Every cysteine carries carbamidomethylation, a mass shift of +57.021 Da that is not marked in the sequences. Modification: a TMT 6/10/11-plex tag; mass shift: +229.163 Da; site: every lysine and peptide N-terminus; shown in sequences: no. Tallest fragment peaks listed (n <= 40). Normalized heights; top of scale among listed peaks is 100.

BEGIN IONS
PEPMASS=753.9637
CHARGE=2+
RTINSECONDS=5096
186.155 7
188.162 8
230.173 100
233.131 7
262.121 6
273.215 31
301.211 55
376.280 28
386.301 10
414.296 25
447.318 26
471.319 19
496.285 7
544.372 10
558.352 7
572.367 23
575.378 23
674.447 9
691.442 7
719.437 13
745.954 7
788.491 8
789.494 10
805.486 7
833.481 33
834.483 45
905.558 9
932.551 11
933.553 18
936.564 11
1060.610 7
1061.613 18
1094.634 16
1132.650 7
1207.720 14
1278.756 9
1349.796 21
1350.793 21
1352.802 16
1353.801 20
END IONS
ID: ALGTFNVQAK
Reliability: 99%
Other possibilities: none found
PTMs: only the fixed ones; Chemical formula: C63[13C]8H117N15[15N]2O18; Bonds covered: 9 of 9; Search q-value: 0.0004; Protein: Large ribosomal subunit protein bL9 (rplI, B8G0I9); Organism: Desulfitobacterium hafniense; Observed mass: 1505.913 Da; Order taken from the database: none
Matched peaks: 376.28 = y1, 447.32 = y2, 575.38 = y3, 674.45 = y4, 788.49 = y5, 301.21 = b1, 414.30 = b2, 471.32 = b3, 572.37 = b4, 719.44 = b5, 833.48 = b6, 932.55 = b7, 1060.61 = b8, 558.35 = y3-NH3, 273.22 = a1, 386.30 = a2, 544.37 = a4, 691.44 = a5, 805.49 = a6, 262.12 = int FN, 230.17 = cleaved tag

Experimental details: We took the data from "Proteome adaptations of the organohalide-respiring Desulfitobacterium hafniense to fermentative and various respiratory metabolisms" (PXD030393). Sample from Desulfitobacterium hafniense DCB-2. Conditions of this sample: strain: DCB-2; material: cells; extract: OFF-Gel peptide fraction; fraction: 12. The digesting enzyme was trypsin. Instrument and fragmentation method: Orbitrap Fusion Lumos, HCD.